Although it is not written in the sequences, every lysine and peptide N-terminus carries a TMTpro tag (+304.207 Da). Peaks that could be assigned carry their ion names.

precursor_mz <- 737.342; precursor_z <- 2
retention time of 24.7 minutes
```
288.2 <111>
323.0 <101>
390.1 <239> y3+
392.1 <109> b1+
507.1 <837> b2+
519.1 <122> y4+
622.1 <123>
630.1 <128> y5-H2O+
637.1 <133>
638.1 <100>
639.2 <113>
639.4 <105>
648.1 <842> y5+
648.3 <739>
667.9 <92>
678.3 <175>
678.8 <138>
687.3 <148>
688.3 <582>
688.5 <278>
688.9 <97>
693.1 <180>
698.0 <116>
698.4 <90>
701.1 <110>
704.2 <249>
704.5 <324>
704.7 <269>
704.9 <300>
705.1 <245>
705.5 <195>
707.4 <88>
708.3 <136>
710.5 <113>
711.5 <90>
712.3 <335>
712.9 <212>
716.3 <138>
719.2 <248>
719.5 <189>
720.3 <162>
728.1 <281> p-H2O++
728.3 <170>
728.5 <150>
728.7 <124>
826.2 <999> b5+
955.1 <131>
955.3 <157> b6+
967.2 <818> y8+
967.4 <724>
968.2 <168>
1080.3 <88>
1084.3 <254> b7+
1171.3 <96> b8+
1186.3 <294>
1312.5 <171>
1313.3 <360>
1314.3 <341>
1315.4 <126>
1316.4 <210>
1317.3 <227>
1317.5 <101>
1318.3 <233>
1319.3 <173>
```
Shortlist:
  SDGFDEESQR (prob. 0.99)
Modified residues: only the fixed ones | Chemical formula: C54[13C]7H93N15[15N]2O25 | Monoisotopic mass: 1472.6704 Da | Bond coverage: 6 of 9 | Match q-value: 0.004 | Protein: Uncharacterized protein NKAPD1 (NKAPD1, Q6ZUT1) | Neutral mass: 1472.669 Da

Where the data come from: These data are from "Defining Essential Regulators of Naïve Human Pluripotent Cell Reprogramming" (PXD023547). This sample is of Homo sapiens origin. The study identifies regulators of human primed-to-naïve pluripotent stem cell reprogramming using a genome-wide CRISPR screen. The mass spectrometry part uses qPLEX-RIME to compare chromatin-bound interactors of the PRC1.3 subunit PCGF3 in primed cells, primed cells after 48 hours in 5i/L/A reprogramming medium, naïve cells and primed cells lacking PCGF3/5, multiplexed with TMT 16-plex. Conditions of this sample: material: pluripotent stem cell chromatin; extract: anti-PCGF3+5 chromatin immunoprecipitation (RIME). The protease used was trypsin. Instrument: Orbitrap Fusion Lumos; fragmentation: CID. Fragments were measured at unit resolution, so match them within 0.5 m/z.